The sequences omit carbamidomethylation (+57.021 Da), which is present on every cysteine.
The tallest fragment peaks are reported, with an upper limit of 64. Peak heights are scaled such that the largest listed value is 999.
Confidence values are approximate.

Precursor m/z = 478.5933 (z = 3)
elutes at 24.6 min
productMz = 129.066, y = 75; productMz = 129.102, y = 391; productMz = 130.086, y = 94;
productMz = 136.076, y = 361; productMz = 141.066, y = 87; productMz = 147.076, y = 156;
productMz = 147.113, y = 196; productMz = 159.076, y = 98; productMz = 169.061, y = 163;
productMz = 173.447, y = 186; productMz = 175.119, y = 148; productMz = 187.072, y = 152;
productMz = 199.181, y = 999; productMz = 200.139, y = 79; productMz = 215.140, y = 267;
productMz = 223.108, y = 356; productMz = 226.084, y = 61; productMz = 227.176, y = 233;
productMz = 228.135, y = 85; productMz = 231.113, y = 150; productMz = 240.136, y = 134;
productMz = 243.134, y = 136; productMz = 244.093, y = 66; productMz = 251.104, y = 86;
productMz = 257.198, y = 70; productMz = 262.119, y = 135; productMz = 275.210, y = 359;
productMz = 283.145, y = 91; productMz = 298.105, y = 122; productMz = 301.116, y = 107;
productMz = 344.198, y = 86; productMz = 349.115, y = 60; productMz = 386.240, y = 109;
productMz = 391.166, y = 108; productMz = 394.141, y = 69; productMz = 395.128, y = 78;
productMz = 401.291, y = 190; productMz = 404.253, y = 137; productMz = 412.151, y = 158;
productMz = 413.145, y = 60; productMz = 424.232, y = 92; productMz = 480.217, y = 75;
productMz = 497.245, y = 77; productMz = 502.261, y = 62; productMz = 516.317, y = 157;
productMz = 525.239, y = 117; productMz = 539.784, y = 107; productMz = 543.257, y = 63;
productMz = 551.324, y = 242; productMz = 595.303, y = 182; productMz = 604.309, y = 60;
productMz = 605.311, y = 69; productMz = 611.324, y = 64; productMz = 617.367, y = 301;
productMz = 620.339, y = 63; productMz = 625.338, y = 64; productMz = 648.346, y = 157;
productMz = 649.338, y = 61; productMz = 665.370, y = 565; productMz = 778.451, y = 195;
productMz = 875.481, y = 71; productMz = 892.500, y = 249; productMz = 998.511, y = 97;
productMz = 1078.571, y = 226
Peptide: LLEGENINFEKK
Certainty: 0.99
Lower-ranked matches: none found
PTMs: none; Formula: C64H104N16O21; Theoretical neutral mass: 1432.7562 Da; Explained intensity: 61%; Bonds covered: 9 of 11; Observed mass: 1432.758 Da; Residues the ladder does not order: G4-E5
Ion assignments: 129.10 (y1-18) | 130.09 (y1-17) | 147.11 (y1) | 159.08 (internal-EG-28) | 169.06 (internal-EG-18) | 187.07 (internal-EG) | 199.18 (a2) | 200.14 (internal-NI-28) | 215.14 (internal-LE-28) | 226.08 (internal-EN-18) | 227.18 (b2) | 228.14 (internal-NI) | 243.13 (internal-LE) | 244.09 (internal-EN) | 257.20 (y2-18) | 262.12 (internal-NF) | 275.21 (y2) | 301.12 (internal-GEN) | 386.24 (y3-18) | 391.17 (internal-NFE) | 404.25 (y3) | 502.26 (y8-18^2+) | 539.78 (y9^2+) | 551.32 (y4) | 595.30 (y10-18^2+) | 604.31 (y10^2+) | 648.35 (y5-17) | 665.37 (y5) | 778.45 (y6) | 875.48 (y7-17) | 892.50 (y7) | 1078.57 (y9)

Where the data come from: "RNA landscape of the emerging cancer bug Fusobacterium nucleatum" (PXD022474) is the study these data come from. Sample organism: Fusobacterium nucleatum subsp. nucleatum ATCC 23726. Proteolytic enzyme: trypsin. Acquisition: HCD on Orbitrap Fusion.